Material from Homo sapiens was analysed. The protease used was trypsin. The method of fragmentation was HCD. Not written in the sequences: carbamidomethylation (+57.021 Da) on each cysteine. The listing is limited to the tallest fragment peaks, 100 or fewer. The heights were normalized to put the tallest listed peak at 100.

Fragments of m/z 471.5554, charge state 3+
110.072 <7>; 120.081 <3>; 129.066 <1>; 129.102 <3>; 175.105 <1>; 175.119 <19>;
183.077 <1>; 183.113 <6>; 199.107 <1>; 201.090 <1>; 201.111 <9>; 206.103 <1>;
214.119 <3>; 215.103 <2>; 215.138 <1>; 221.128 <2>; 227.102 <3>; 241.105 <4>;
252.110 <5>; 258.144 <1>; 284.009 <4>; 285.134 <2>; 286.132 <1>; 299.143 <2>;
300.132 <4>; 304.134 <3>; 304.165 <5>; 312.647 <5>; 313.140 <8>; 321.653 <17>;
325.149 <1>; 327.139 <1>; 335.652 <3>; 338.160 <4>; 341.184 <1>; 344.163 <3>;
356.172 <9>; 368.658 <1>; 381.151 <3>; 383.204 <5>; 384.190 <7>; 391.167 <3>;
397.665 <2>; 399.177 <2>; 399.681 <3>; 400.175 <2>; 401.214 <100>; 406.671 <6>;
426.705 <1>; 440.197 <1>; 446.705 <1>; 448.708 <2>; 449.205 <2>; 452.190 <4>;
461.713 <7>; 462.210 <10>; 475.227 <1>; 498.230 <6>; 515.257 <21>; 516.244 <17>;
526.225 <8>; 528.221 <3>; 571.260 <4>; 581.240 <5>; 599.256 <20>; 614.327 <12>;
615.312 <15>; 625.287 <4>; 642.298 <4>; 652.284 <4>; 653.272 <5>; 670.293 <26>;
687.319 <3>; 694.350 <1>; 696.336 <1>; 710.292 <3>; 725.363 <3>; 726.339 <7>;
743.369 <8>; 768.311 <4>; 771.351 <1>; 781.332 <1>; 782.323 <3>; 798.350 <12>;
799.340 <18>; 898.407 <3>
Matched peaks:
175.119,y1 +R
304.165,y2 +E
401.214,y3 +P
201.111,y3 2+
515.257,y4 +N
614.327,y5 +V
743.369,y6 +Q[Deamidated]
356.172,b3 +AFH
599.256,b5 +NE
300.132,b5 2+
670.293,b6 +A
335.652,b6 2+
799.340,b7 +Q[Deamidated]
400.175,b7 2+
898.407,b8 +V
383.204,y3-H2O
384.190,y3-NH3
498.230,y4-NH3
725.363,y6-H2O
726.339,y6-NH3
338.160,b3-H2O
581.240,b5-H2O
652.284,b6-H2O
653.272,b6-NH3
327.139,b6-NH3 2+
781.332,b7-H2O
391.167,b7-H2O 2+
571.260,a5
642.298,a6
199.107,int(PE-CO)
214.119,int(VN)
227.102,int(PE)
252.110,int(HN)
285.134,int(FH)
381.151,int(HNE)
399.177,int(FHN)
452.190,int(HNEA)
528.221,int(FHNE)
110.072,imm(H)
120.081,imm(F)
Candidate peptides:
#1 AFHNEAQ[Deamidated]VNPER (confidence 55%)
#2 AFHNEAQVN[Deamidated]PER (confidence 45%)
The peaks do not settle the modification site.
Observed mass: 1411.644 Da